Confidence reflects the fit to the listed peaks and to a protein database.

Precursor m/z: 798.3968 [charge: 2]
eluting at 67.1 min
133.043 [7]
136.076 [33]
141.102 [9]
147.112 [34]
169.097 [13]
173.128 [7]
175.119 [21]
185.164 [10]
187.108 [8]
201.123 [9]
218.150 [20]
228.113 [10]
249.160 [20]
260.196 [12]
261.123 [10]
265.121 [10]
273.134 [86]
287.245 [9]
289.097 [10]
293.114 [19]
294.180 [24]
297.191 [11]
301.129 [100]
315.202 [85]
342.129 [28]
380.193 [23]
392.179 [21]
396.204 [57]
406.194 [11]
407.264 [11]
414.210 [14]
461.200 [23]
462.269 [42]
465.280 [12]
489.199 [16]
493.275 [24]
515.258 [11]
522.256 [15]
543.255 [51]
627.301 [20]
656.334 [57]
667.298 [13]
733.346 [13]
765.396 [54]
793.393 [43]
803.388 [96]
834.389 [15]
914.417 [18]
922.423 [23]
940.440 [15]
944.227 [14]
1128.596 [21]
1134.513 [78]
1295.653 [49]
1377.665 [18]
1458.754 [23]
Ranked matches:
1. HYIELHPEDFPAK [secure]
Modified residues: none
Elemental formula: C75H106N18O21
Mass error: +0.7 ppm
Share of listed intensity explained: 72%
Bonds covered: 9 of 12
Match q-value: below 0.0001
Neutral mass: 1594.779 Da
Stretches of unproven order: H1-Y2, P7-D9
Marked peaks: {"y1": 147.112, "y2": 218.150, "y3": 315.202, "y4": 462.269, "y7": 803.388, "y8": 940.440, "y11": 1295.653, "b2": 301.129, "b3": 414.210, "b4": 543.255, "b5": 656.334, "b6": 793.393, "b9": 1134.513, "y2-17": 201.123, "y3-18": 297.191, "y8-18": 922.423, "b3-18": 396.204, "a2": 273.134, "a4": 515.258, "a6": 765.396, "internal-PA-28": 141.102, "internal-PA": 169.097, "internal-PED": 342.129, "internal-ELH": 380.193, "internal-YIE": 406.194, "internal-PEDF": 489.199, "internal-IELH": 493.275, "Y immonium": 136.076}

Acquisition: The sample: organism: Cuerna striata; material: spermatostyles (pooled from several males); extract: SDS-PAGE gel slice, in-gel tryptic digest; fraction: gel slice 2. enzyme=trypsin. Spectra from Orbitrap Fusion Lumos.